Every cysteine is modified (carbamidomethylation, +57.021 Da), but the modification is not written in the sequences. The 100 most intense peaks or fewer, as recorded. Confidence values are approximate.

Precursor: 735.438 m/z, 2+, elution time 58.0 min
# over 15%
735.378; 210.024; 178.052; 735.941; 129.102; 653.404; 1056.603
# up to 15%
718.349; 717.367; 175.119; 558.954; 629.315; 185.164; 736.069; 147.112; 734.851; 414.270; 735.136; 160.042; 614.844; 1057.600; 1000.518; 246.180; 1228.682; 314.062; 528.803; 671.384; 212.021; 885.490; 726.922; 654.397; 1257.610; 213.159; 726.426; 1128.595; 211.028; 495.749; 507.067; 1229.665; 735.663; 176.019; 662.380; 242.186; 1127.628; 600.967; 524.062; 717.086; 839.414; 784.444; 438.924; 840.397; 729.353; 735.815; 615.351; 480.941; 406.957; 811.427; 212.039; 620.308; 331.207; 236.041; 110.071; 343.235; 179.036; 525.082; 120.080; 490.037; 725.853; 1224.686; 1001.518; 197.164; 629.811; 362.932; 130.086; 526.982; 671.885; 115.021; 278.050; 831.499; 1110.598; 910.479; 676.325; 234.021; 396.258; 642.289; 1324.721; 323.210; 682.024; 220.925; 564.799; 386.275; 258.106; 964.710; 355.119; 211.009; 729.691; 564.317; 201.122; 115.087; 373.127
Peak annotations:
147.11 → y1
246.18 → y2
831.50 → y7
1056.60 → y9
528.80 → y9++
1127.63 → y10
564.32 → y10++
1228.68 → y11
614.84 → y11++
671.38 → y12++
242.19 → b2
343.24 → b3
414.27 → b4
1224.69 → b11
662.38 → b12++
129.10 → y1-H2O
130.09 → y1-NH3
1110.60 → y10-NH3
1324.72 → y12-NH3
396.26 → b4-H2O
386.28 → a4
726.43 → parent-H2O++
726.92 → parent-NH3++
615.35 → y11++ isotope
671.89 → y12++ isotope
1057.60 → y9 isotope
Call: KLTAPQKELSQVK - 99%
PTMs: none; Monoisotopic mass: 1468.8613 Da; Observed mass: 1468.861 Da

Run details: Species listed for the study: Homo sapiens and Mus musculus. The protease here was trypsin. For these measurements the instrument was Q Exactive.